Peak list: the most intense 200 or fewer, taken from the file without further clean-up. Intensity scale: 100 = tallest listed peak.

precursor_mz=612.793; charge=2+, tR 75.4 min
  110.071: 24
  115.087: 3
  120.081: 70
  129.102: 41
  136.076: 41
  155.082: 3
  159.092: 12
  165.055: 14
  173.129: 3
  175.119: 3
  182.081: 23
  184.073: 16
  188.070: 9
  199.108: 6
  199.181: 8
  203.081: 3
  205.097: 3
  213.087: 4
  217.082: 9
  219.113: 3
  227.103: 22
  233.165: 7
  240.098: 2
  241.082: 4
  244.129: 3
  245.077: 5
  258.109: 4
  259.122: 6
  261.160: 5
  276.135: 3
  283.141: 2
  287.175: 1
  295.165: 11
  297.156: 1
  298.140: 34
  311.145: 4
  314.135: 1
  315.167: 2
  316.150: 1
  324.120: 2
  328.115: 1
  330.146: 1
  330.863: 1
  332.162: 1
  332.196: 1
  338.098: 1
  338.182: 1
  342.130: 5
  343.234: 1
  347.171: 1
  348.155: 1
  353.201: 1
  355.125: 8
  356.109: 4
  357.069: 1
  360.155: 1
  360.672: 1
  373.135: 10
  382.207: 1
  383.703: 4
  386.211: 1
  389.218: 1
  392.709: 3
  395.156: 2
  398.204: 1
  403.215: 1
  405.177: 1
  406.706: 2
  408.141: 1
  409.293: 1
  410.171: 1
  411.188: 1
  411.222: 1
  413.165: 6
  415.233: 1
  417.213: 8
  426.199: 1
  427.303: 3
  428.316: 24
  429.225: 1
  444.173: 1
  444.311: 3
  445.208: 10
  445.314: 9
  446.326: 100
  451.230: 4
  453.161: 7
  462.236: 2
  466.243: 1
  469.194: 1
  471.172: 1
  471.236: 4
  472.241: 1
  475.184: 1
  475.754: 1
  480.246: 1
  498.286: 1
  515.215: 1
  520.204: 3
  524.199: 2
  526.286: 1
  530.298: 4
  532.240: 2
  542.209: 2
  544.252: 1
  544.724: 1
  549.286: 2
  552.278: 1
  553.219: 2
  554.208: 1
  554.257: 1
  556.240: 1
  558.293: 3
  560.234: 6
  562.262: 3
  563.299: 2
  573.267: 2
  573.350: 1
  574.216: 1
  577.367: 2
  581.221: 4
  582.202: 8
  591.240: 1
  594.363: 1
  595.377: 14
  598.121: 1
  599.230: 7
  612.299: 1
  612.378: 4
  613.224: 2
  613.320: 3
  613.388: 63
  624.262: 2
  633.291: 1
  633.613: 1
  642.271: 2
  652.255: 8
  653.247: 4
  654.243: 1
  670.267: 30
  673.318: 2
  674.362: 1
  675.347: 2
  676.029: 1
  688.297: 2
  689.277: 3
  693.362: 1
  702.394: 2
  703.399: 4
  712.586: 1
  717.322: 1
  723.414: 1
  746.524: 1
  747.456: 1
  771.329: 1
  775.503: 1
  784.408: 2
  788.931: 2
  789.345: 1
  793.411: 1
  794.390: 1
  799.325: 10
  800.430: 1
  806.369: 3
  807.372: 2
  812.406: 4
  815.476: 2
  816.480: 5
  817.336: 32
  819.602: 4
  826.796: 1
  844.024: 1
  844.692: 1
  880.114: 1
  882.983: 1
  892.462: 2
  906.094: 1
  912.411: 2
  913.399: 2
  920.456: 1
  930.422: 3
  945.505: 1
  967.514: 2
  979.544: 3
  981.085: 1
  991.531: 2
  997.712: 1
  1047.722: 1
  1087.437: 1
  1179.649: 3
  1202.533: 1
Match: QEDPEAFLLY
Probability correct: 99%
Explained intensity: 36%; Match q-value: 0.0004; Neutral mass: 1223.571 Da
Identified fragments:
| m/z | ion |
|---|---|
| 182.081 | y1 |
| 295.165 | y2 |
| 258.109 | b2 |
| 373.135 | b3 |
| 599.230 | b5 |
| 670.267 | b6 |
| 817.336 | b7 |
| 930.422 | b8 |
| 240.098 | b2-H2O |
| 241.082 | b2-NH3 |
| 355.125 | b3-H2O |
| 356.109 | b3-NH3 |
| 453.161 | b4-NH3 |
| 581.221 | b5-H2O |
| 582.202 | b5-NH3 |
| 652.255 | b6-H2O |
| 653.247 | b6-NH3 |
| 799.325 | b7-H2O |
| 912.411 | b8-H2O |
| 913.399 | b8-NH3 |
| 642.271 | a6 |
| 789.345 | a7 |
| 298.140 | int(PEA) |
| 324.120 | int(EDP-H2O) |
| 330.146 | int(EAF-H2O) |
| 332.196 | int(AFL) |
| 342.130 | int(EDP) |
| 348.155 | int(EAF) |
| 413.165 | int(DPEA) |
| 445.208 | int(PEAF) |
| 471.172 | int(EDPE) |
| 558.293 | int(PEAFL) |
| 120.081 | immonium F |
| 136.076 | immonium Y |

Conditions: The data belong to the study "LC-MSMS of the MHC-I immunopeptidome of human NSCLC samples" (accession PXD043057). The sample under study is from Homo sapiens. Conditions of this sample: material: lung tumor tissue; clinical group: non-small cell lung carcinoma; extract: MHC class I immunoprecipitation (W6/32), eluted peptides. Was there a digestion step? No, the peptides were measured without protease treatment. Acquisition was done on orbitrap.